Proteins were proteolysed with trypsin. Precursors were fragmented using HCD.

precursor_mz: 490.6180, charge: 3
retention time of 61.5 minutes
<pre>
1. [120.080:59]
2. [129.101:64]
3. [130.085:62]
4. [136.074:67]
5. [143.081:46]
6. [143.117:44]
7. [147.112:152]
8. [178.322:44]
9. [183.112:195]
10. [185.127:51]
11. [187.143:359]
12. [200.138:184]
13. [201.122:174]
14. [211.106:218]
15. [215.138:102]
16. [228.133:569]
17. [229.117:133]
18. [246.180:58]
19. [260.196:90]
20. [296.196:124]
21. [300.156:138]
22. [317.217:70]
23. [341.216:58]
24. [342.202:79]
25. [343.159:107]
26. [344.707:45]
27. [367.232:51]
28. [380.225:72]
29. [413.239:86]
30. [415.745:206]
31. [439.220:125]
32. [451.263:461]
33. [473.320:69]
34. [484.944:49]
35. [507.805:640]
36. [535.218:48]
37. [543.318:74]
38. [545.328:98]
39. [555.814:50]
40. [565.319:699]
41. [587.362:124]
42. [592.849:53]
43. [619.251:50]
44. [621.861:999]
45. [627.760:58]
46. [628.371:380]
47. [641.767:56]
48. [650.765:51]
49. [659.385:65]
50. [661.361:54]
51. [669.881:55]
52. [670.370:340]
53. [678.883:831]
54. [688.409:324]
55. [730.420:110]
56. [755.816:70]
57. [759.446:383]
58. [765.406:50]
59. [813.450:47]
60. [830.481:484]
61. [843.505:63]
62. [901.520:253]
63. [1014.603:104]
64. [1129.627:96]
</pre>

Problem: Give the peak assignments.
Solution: 621.861: y12²⁺, 678.883: y13²⁺, 565.319: y11²⁺, 507.805: y10²⁺, 228.133: b2, 830.481: y8, 451.263: y9²⁺, 759.446: y7, 670.370: y13-NH3²⁺, 688.409: y6, 901.520: y9, 211.106: b2-NH3, 415.745: y8²⁺, 200.138: a2, 201.122: internal LD-CO, 147.112: y1, 300.156: internal DLA, 229.117: internal LD, 439.220: b4-NH3, 587.362: y5, 343.159: internal NLD, 1014.603: y10, 1129.627: y11, 413.239: internal LDLA, 342.202: internal LDL, 380.225: y7²⁺, 473.320: y4, 129.101: y1-H2O, 130.085: y1-NH3, 341.216: b3, 669.881: y13-H2O²⁺, 185.127: internal LA, 765.406: b8-NH3, 484.944: prec-NH3³⁺, 813.450: y8-NH3, 143.081: internal AA, 344.707: y6²⁺

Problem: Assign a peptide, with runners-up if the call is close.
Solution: {"LNLDLAAATNGLRK": "very high"}

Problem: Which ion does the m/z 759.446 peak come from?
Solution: The peak at m/z 759.446 is assigned to y7, which represents the last 7 residues (ATNGLRK), charge 1+.

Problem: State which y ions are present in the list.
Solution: y1, y4, y5, y6, y7, y8, y9, y10, y11, y12 and y13.

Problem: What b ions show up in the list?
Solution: b2 and b3.